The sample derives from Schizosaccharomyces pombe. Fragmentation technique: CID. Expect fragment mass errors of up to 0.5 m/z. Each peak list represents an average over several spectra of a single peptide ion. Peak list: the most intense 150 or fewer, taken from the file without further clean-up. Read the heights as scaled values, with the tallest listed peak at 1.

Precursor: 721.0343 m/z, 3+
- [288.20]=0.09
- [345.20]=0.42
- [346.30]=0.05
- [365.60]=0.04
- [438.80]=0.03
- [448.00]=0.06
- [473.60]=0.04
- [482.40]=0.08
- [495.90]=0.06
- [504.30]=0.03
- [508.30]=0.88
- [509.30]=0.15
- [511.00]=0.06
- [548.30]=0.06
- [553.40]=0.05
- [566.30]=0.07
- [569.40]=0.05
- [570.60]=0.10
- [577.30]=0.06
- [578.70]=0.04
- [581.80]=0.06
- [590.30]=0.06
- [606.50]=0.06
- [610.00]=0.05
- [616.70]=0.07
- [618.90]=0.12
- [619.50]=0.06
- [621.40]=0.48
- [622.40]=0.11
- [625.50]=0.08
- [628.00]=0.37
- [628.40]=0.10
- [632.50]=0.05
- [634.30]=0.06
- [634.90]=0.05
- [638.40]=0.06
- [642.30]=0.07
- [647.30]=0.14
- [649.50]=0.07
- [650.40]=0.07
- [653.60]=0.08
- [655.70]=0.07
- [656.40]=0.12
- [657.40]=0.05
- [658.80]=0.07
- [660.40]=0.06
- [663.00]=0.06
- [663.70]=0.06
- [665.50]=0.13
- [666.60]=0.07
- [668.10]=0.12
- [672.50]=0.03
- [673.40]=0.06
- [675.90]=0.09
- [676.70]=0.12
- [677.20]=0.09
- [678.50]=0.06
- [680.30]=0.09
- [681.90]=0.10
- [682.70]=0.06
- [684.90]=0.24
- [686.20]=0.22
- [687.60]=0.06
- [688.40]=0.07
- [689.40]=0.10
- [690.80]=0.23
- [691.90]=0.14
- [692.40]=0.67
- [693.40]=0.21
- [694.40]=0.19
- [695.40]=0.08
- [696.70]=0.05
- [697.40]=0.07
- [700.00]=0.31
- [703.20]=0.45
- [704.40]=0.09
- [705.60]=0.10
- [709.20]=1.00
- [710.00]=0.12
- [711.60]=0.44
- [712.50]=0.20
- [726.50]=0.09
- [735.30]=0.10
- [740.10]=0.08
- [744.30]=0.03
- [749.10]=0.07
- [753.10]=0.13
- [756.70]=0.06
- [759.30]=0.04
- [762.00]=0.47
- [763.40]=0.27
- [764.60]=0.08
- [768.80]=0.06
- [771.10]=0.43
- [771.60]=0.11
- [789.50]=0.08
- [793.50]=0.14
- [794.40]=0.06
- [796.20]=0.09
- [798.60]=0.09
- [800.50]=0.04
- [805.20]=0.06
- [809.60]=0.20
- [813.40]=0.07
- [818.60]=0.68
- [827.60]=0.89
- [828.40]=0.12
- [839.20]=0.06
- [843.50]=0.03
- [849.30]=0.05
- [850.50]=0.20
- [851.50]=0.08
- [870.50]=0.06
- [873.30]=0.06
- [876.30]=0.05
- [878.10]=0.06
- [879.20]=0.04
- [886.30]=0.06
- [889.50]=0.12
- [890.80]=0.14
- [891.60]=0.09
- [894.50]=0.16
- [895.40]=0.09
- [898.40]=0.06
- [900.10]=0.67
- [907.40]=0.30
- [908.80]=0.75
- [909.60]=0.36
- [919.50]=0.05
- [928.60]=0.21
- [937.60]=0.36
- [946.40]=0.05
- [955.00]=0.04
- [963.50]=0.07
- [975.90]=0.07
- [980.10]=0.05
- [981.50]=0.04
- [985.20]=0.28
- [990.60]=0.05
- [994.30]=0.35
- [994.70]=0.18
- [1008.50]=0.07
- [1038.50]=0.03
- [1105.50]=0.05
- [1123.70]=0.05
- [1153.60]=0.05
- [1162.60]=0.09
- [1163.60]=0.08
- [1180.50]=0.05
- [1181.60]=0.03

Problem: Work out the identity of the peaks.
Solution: 288.20 [y2], 345.20 [y3], 508.30 [y4], 621.40 [y5], 692.40 [y6], 763.40 [y7], 850.50 [y8], 907.40 [y9], 1008.50 [y10], 1180.50 [y12], 684.90 [y14^2], 798.60 [y17^2], 955.00 [y20^2], 566.30 [b5], 793.50 [b8], 894.50 [b9], 981.50 [b10], 1038.50 [b11], 1153.60 [b12], 628.00 [b13^2], 656.40 [b14^2], 700.00 [b15^2], 735.30 [b16^2], 771.10 [b17^2], 827.60 [b18^2], 908.80 [b19^2], 937.60 [b20^2], 994.30 [b21^2], 1162.60 [y12-H2O], 548.30 [b5-H2O], 963.50 [b10-H2O], 618.90 [b13-H2O^2], 690.80 [b15-H2O^2], 726.50 [b16-H2O^2], 762.00 [b17-H2O^2], 818.60 [b18-H2O^2], 900.10 [b19-H2O^2], 928.60 [b20-H2O^2], 985.20 [b21-H2O^2], 647.30 [b6-H2O or b14-H2O^2], 889.50 [y9-H2O or y19-H2O^2], 509.30 [y4 iso1], 622.40 [y5 iso1], 693.40 [y6 iso1], 764.60 [y7 iso1], 794.40 [b8 iso1], 851.50 [y8 iso1], 895.40 [b9 iso1], 1163.60 [y12-H2O iso1], 1181.60 [y12 iso1]

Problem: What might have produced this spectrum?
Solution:
  DHLTVVGATSGDTGSAAIYGLR (99%)

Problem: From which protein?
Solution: Threonine synthase (thrc, Q42598), residues 145 to 166.

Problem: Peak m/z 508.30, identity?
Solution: That peak, m/z 508.30, is y4: the last 4 residues (YGLR), charge 1+.

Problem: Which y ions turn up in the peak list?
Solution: y2, y3, y4, y5, y6, y7, y8, y9, y10, y12, y14, y17 and y20.